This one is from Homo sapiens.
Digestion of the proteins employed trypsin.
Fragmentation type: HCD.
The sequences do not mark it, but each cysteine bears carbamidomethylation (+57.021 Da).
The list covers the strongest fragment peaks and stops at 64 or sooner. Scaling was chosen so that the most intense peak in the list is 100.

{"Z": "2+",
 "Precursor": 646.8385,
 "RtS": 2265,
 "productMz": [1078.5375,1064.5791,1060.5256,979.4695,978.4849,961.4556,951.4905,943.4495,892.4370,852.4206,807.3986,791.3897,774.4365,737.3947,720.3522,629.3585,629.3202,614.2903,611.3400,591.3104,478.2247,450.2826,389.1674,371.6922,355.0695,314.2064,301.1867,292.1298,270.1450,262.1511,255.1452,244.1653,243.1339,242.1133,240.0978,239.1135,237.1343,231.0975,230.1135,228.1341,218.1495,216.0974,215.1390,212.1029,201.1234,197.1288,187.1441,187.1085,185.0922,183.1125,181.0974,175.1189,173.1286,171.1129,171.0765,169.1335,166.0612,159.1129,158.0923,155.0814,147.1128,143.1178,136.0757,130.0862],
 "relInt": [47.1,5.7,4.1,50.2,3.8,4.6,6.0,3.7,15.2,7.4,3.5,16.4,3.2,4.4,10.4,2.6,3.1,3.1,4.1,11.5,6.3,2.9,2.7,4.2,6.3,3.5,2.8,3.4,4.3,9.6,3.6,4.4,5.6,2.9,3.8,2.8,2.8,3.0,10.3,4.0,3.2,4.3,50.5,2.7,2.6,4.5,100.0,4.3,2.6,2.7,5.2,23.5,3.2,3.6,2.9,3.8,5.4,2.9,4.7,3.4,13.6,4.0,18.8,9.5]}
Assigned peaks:
y1: 175.1189
y2: 262.1511
y4: 478.2247
y5: 591.3104
y6: 720.3522
y7: 791.3897
y8: 892.4370
y9: 979.4695
y10: 1078.5375
b2: 215.1390
b3: 314.2064
y1-NH3: 158.0923
y9-H2O: 961.4556
y10-H2O: 1060.5256
b2-H2O: 197.1288
a2: 187.1441
int VS-CO: 159.1129
int IS-CO: 173.1286
int IS-H2O: 183.1125
int VS: 187.1085
int IS: 201.1234
int Q(+0.98)I: 243.1339
int STAQ(+0.98): 389.1674
ID: TIVSTAQ(+0.98)ISESR
Posterior probability: 0.99
Molecular formula: C53H93N15O22 | Theoretical neutral mass: 1291.6620 Da | Matched intensity: 66% | Order not shown by the fragments: T1-I2, S9-E10